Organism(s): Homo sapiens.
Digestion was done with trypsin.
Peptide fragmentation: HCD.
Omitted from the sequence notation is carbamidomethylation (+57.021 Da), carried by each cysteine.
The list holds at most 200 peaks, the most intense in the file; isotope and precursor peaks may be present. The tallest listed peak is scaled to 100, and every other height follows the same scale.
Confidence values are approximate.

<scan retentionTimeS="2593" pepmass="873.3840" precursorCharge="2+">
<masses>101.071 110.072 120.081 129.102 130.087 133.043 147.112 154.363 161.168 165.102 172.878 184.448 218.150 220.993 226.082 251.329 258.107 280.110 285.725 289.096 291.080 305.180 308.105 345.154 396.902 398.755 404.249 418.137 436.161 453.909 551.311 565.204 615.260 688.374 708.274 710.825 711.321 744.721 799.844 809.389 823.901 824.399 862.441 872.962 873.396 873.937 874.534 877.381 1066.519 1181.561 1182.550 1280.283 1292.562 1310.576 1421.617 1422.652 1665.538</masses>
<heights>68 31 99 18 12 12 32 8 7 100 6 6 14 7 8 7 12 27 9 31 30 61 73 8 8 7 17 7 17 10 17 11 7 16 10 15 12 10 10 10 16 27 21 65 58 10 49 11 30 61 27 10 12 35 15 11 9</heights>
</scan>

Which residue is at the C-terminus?
K, that is, lysine.

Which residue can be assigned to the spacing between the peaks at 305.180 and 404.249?
For a gap of 99.069, the match is valine (V), with residue mass 99.068.

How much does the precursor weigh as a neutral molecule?
1744.753 Da, obtained as 2 × (m/z − 1.00728).

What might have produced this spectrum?
FCQEN[+0.9840]GFSSHFVSAK [99%]

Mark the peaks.
147.112: y1+ +K, 218.150: y2+ +A, 305.180: y3+ +S, 404.249: y4+ +V, 551.311: y5+ +F, 688.374: y6+ +H, 862.441: y8+ +SS, 1066.519: y10+ +GF, 1181.561: y11+ +N[+0.9840], 1310.576: y12+ +E, 799.844: y14++ +CQ, 308.105: b2+ +FC, 436.161: b3+ +Q, 565.204: b4+ +E, 129.102: y1-H2O+, 130.087: y1-NH3+, 1292.562: y12-H2O+, 1421.617: y13-NH3+, 710.825: y13-H2O++, 280.110: a2+, 258.107: int. QE, 289.096: int. CQ, 418.137: int. CQE, 101.071: immonium Q, 110.072: immonium H, 120.081: immonium F, 133.043: immonium C(cam), 711.321: y13-H2O++ iso1

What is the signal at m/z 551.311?
The ion observed at m/z 551.311 is y5+. It represents the last 5 residues (FVSAK), charge 1+.

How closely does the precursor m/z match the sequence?
The calculated m/z comes out at 873.3830, for an error of +1.1 ppm.

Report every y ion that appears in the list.
y1, y2, y3, y4, y5, y6, y8, y10, y11, y12 and y14.